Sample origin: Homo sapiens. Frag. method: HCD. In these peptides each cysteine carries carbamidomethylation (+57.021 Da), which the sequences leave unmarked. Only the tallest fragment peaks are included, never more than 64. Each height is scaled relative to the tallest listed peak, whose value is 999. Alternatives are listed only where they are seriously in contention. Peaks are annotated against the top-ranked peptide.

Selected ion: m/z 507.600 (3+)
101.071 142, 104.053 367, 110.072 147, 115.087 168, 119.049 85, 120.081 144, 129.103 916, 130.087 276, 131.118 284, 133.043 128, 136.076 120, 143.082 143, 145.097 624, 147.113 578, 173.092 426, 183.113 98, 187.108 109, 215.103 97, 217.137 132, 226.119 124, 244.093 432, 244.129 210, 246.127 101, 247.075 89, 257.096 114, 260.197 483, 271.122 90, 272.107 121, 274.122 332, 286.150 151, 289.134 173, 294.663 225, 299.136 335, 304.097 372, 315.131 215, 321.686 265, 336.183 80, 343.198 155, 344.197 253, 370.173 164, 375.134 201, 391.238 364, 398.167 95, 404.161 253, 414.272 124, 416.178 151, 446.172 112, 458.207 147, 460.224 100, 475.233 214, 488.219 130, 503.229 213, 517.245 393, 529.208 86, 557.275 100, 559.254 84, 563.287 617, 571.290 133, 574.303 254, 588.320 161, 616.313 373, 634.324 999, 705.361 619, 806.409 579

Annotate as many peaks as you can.
147.113 y1 +K; 260.197 y2 +L; 391.238 y3 +M; 563.287 y5 +GD; 634.324 y6 +A; 705.361 y7 +A; 806.409 y8 +T; 274.122 b2 +IC; 517.245 b4 +KD; 616.313 b5 +V; 129.103 y1-H2O; 130.087 y1-NH3; 246.127 a2; 588.320 a5; 226.119 int. TAA-H2O; 244.093 int. AGD; 244.129 int. TAA; 304.097 int. GDM; 315.131 int. AAGD; 343.198 int. KDV; 375.134 int. AGDM; 404.161 int. CKD; 503.229 int. CKDV; 104.053 imm M; 133.043 imm C(cam)

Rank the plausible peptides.
ICKDVVTAAGDMLK
Posterior probability: 99%

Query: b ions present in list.
b2, b4 and b5.

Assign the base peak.
m/z 634.324 corresponds to y6, i.e. the last 6 residues (AGDMLK), charge 1+.

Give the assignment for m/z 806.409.
The peak at m/z 806.409 is y8: the last 8 residues (TAAGDMLK), charge 1+.